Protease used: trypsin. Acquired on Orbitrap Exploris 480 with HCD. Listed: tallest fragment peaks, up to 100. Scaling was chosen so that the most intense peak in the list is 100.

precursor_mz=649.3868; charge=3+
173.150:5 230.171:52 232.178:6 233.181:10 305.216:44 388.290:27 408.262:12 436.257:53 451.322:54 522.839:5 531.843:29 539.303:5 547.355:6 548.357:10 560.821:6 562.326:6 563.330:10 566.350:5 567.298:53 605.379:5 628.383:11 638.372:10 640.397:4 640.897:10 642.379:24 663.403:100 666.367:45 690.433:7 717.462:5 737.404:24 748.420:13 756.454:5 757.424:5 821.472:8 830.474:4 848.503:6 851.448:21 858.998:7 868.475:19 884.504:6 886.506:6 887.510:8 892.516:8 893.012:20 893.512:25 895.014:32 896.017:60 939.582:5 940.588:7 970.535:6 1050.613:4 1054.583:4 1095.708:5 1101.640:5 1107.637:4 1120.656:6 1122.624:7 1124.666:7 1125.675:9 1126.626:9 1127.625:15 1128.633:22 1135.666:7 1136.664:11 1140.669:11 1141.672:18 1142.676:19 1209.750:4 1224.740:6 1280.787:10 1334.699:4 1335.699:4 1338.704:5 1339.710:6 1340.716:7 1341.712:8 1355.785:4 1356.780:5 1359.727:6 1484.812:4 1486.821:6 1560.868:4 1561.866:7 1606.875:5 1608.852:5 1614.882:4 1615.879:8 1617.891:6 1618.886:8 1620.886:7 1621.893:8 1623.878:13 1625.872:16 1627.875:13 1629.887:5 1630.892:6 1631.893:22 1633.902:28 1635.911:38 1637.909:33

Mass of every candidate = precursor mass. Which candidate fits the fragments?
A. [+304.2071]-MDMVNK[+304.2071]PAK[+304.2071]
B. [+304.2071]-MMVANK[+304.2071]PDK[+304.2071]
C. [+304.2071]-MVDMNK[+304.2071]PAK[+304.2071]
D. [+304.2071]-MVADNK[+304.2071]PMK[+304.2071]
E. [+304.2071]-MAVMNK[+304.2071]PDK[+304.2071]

Chosen: B ([+304.2071]-MMVANK[+304.2071]PDK[+304.2071]).

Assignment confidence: secure
Explained peaks:
* 305.22 = whole tag
* 408.26 = a1
* 436.26 = b1
* 451.32 = y1
* 539.30 = a2
* 548.36 = y4++
* 566.35 = y2
* 567.30 = b2
* 605.38 = y5++
* 638.37 = a3
* 640.90 = y6++
* 642.38 = b6++
* 663.40 = y3
* 666.37 = b3
* 690.43 = y7++
* 717.46 = internal VANK[+304.2071]
* 737.40 = b4
* 748.42 = b8++
* 851.45 = b5
* 1095.71 = y4
* 1209.75 = y5
* 1280.79 = y6